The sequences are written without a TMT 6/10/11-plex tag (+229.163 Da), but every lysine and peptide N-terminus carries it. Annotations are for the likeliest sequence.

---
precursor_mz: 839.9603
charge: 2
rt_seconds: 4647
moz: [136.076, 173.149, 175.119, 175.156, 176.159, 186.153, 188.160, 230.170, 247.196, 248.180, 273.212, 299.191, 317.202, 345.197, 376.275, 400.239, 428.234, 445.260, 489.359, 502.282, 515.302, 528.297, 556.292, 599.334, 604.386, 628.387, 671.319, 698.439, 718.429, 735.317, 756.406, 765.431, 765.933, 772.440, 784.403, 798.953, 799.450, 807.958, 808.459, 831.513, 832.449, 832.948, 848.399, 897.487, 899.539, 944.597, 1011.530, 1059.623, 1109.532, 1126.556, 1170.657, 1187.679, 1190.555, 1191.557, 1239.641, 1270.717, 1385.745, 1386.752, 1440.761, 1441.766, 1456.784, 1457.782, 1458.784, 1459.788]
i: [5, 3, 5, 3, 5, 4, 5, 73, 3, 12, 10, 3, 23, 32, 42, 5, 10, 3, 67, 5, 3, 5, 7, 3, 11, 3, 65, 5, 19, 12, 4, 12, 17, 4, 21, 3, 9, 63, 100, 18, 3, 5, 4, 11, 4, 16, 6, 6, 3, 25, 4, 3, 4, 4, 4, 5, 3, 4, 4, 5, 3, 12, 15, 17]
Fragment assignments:
376.275: y1
489.359: y2
604.386: y3
718.429: y4
831.513: y5
944.597: y6
1059.623: y7
1187.679: y8
345.197: b1
735.317: b4
848.399: b5
1190.555: b8
1170.657: y8-NH3
1270.717: y9-CH4SO
428.234: b2-CH4SO
556.292: b3-CH4SO
671.319: b4-CH4SO
784.403: b5-CH4SO
897.487: b6-CH4SO
1011.530: b7-CH4SO
1126.556: b8-CH4SO
1239.641: b9-CH4SO
317.202: a1
807.958: precursor-CH4SO++
230.170: whole tag
808.459: precursor-CH4SO++ 13C
1191.557: b8 13C
Assignment: DM(ox)QDILNDLK, confident
Molecular formula: C66[13C]8H125N15[15N]2O24S
Monoisotopic mass: 1677.9013 Da
Precursor mass error: +2.8 ppm
Share of listed intensity explained: 75%
Bond coverage: 9 of 9
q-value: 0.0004
Protein match: GH08937p (ND-24, Q7JYN2)
Location: 220-229
Neutral mass: 1677.906 Da

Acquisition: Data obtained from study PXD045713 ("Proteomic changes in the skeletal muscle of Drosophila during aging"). Organism(s): Drosophila melanogaster. Conditions of this sample: run type: fraction series; strain: w1118; material: thorax (skeletal muscle), male; mixed conditions: age 1 week and 8 weeks; fraction: 8. Proteolysis was carried out with trypsin. Precursors were fragmented using HCD; instrument: Orbitrap Fusion.